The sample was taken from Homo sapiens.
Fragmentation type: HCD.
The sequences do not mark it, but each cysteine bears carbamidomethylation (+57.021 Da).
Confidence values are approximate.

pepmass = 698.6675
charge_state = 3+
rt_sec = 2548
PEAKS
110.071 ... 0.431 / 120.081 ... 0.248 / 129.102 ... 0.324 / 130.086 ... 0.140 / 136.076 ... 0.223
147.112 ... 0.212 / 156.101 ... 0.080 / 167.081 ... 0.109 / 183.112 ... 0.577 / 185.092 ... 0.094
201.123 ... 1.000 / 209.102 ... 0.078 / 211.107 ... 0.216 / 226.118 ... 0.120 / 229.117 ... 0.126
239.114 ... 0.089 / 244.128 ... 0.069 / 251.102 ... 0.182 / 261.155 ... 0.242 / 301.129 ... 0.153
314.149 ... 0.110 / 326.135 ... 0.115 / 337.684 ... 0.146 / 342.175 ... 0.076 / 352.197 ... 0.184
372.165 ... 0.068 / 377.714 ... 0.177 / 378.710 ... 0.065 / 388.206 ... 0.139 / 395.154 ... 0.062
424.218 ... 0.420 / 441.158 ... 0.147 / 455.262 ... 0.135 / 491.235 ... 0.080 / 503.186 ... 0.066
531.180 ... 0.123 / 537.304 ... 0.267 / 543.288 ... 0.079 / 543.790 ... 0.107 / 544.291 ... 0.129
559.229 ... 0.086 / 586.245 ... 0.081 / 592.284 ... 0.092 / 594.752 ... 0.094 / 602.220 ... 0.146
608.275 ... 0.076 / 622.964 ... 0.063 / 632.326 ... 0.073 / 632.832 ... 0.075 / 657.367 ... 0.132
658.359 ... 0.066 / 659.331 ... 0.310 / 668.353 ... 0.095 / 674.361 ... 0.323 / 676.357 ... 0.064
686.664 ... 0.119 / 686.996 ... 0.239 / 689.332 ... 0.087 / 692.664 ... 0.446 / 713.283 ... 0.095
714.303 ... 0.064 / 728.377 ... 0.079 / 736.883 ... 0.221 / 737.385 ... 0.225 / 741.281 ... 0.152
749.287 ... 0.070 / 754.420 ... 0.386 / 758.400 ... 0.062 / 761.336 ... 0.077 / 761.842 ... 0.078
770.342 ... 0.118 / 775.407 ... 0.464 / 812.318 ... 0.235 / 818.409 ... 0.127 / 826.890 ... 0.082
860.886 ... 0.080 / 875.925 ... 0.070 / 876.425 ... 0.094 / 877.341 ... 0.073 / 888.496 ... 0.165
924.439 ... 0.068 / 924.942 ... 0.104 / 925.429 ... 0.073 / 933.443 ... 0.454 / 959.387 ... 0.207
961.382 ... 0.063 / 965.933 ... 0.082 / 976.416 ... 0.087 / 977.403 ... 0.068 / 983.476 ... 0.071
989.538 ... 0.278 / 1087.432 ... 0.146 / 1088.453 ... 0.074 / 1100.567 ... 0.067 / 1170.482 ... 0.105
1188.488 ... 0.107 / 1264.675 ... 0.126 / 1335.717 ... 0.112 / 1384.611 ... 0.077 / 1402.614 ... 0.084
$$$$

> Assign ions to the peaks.
y(1)+ +K at 147.112, y(2)+ +N at 261.155, y(3)+ +Y at 424.218, y(4)+ +I at 537.304, y(5)+ +H at 674.361, y(5)++ at 337.684, y(6)+ +T at 775.407, y(6)++ at 388.206, y(7)+ +L at 888.496, y(8)+ +T at 989.538, y(10)+ +FQ at 1264.675, y(10)++ at 632.832, y(11)+ +A at 1335.717, y(11)++ at 668.353, y(12)++ +H at 736.883, y(13)++ +Y at 818.409, y(14)++ +D at 875.925, y(15)++ +D at 933.443, b(2)+ +EV at 229.117, b(8)+ at 977.403, y(1)-H2O+ at 129.102, y(1)-NH3+ at 130.086, y(2)-NH3+ at 244.128, y(9)-NH3+ at 1100.567, y(12)-NH3++ at 728.377, y(15)-H2O++ at 924.439, b(2)-H2O+ at 211.107, b(3)-H2O+ at 326.135, b(4)-H2O+ at 441.158, b(6)-H2O+ at 741.281, b(7)-H2O+ at 812.318, b(8)-H2O+ at 959.387, b(9)-H2O+ at 1087.432, b(10)-H2O+ at 1188.488, b(10)-H2O++ at 594.752, b(12)-H2O+ at 1402.614, b(13)-H2O++ at 770.342, b(14)-H2O++ at 826.890, b(16)-NH3++ at 965.933, a(2)+ at 201.123, precursor-H2O+++ at 692.664, int HA at 209.102, int TH at 239.114, int YH at 301.129, int LTH at 352.197, int YHA at 372.165, int DDYH at 531.180, imm H at 110.071, imm F at 120.081, imm Y at 136.076, y(12)++ isotope at 737.385, y(14)++ isotope at 876.425, y(15)-H2O++ isotope at 924.942

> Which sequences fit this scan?
EVDDYHAFQTLTHIYNK (confidence 99%)

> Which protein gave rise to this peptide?
UDP-glucose:glycoprotein glucosyltransferase 1 (UGGT1, Q9NYU2), residues 561 to 577.